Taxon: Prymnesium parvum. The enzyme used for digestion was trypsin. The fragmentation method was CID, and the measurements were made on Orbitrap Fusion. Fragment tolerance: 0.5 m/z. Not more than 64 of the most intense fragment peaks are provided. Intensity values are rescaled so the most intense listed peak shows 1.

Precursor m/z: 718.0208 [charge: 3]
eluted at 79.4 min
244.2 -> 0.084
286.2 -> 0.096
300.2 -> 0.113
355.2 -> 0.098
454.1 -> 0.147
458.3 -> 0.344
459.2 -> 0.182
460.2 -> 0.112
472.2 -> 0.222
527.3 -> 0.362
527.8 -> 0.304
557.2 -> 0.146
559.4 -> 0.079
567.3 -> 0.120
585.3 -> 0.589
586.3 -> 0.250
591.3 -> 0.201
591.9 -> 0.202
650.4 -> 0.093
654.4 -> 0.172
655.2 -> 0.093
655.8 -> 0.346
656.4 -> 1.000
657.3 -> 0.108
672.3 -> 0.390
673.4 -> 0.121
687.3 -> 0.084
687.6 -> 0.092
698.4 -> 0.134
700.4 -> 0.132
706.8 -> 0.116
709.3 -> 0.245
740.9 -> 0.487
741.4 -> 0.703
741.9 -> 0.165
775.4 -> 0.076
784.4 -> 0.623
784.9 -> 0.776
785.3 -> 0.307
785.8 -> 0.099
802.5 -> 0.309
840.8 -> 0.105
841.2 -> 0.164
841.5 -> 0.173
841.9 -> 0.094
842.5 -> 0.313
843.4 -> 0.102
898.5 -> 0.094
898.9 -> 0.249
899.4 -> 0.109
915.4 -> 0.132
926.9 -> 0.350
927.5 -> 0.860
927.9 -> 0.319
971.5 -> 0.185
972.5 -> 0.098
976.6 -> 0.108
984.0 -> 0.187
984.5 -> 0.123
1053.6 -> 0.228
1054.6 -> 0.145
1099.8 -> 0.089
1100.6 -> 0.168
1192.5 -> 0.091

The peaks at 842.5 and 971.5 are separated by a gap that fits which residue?
The residue matching the gap of 129.0 is glutamate (E), residue mass 129.0.

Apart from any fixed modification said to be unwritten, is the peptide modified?
Yes, this peptide carries oxidation on M16.

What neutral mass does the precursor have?
2151.041 Da; that is (m/z − 1.00728) times 3.

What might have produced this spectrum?
1) ADLGDLSGLEKPGYTM[Oxidation]VNGAK - secure

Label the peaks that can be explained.
y15^2 at 784.4; b6 at 585.3; y14^2 at 740.9; b7 at 672.3; y10^2 at 527.3; y18^2 at 926.9; y12^2 at 655.8; b9 at 842.5; b6 iso1 at 586.3; y17^2 at 898.9; b14^2 at 709.3; y10 at 1053.6; b5 at 472.2; y11^2 at 591.3; b10 at 971.5; b7-18 at 654.4; y16^2 at 841.2; b5-18 at 454.1; y10 iso1 at 1054.6; b7 iso1 at 673.4; b6-18 at 567.3; b3 at 300.2; y8 at 899.4; b9 iso1 at 843.4; b10 iso1 at 972.5; y15-18^2 at 775.4